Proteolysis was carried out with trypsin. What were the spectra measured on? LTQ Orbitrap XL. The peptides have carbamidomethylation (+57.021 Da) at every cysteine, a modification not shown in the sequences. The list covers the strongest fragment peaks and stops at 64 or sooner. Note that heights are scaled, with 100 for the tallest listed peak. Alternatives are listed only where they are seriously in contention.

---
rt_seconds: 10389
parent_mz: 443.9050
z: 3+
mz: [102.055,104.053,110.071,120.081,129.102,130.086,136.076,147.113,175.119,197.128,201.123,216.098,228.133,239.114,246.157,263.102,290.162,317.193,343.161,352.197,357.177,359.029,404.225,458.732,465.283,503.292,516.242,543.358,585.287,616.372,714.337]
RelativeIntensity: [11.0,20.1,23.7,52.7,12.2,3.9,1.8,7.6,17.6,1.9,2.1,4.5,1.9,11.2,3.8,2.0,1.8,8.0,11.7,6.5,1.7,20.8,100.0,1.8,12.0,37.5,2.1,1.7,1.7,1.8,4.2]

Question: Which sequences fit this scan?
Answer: VENLEELVSAAR
Reliability: 0.99

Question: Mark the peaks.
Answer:
Imm-E 102.055
y1 175.119
a2 201.123
internal-NL 228.133
y2 246.157
y3 317.193
b3 343.161
internal-ENL 357.177
y4 404.225
y5 503.292
b5 585.287
y6 616.372
b6 714.337